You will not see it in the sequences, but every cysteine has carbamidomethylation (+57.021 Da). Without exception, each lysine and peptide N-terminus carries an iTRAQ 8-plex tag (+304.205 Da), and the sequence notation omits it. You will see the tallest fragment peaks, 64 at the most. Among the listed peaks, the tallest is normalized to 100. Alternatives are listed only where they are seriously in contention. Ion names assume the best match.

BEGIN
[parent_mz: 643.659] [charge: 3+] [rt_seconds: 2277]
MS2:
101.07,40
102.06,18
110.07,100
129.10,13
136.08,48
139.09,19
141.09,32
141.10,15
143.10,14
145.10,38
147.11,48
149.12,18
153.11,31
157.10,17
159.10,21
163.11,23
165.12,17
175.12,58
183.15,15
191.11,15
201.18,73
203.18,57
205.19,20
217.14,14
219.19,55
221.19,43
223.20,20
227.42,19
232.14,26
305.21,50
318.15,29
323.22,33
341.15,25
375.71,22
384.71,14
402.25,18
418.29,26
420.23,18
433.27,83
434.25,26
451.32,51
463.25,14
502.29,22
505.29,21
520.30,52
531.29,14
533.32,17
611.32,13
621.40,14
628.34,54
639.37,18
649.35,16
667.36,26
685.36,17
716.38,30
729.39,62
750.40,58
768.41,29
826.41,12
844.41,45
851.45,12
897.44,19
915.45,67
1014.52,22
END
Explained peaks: y1 175.12, y3 402.25, y4 531.29, y5 628.34, y6 729.39, y7 844.41, b1 433.27, b2 520.30, b3 667.36, b4 768.41, b5 915.45, b6 1014.52, y5-NH3 611.32, y7-H2O 826.41, b2-H2O 502.29, b3-H2O 649.35, b4-H2O 750.40, b5-CH4SO 851.45, b5-H2O 897.44, a3 639.37, int. M(ox)VA 318.15, immonium Q 101.07, immonium E 102.06, whole tag 305.21
Putative peptide: QSFTM(ox)VADTPENLR (99%)
Bonds covered: 12 of 13; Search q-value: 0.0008; Precursor neutral mass: 1927.955 Da; Order not fixed by the main ion series: N12-L13

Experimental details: The material is from Capra hircus. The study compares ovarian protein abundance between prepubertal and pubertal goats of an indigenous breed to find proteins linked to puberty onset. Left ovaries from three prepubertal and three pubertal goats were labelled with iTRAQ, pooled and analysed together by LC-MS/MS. Sample details: strain: Anhui white goat; material: ovary; itraq mix: prepubertal and pubertal ovaries. Proteins were cut into peptides with trypsin. Acquisition was done on Q Exactive HF.